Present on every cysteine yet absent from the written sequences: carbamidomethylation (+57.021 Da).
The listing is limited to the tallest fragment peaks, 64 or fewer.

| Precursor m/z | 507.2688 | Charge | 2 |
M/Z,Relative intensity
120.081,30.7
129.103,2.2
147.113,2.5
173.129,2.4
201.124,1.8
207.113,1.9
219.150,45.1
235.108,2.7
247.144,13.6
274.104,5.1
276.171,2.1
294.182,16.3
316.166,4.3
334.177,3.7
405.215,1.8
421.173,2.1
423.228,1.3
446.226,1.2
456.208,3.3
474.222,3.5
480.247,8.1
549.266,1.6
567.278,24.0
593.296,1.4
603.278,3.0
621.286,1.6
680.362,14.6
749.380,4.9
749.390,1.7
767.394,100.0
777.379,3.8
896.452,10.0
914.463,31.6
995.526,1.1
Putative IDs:
  VFSLSGEFK [99%]
Chemical formula: C48H72N10O14; Calculated mass: 1012.5229 Da; Error: +0.1 ppm; Intensity explained: 94%; Bond coverage: 8 of 8; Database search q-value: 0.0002; Species: Trichoplusia ni; Order taken from the database: none
Ion assignments: {"120.08": "immonium F", "129.10": "y1-H2O+", "147.11": "y1+", "173.13": "internal SL-CO", "201.12": "internal SL", "207.11": "internal FS-CO", "219.15": "a2+", "235.11": "internal FS", "247.14": "b2+", "274.10": "internal SGE", "276.17": "y2-H2O+", "294.18": "y2+", "316.17": "b3-H2O+", "334.18": "b3+", "405.22": "y3-H2O+", "421.17": "internal SGEF", "423.23": "y3+", "480.25": "y4+", "549.27": "y5-H2O+", "567.28": "y5+", "680.36": "y6+", "749.38": "y7-H2O+", "767.39": "y7+", "896.45": "y8-H2O+", "914.46": "y8+"}

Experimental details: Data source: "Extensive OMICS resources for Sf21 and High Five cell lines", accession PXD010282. Species listed for the study: Spodoptera frugiperda and Trichoplusia ni. Proteins were proteolysed with trypsin. Fragment peaks have been charge-reduced to 1+ wherever their charge could be determined.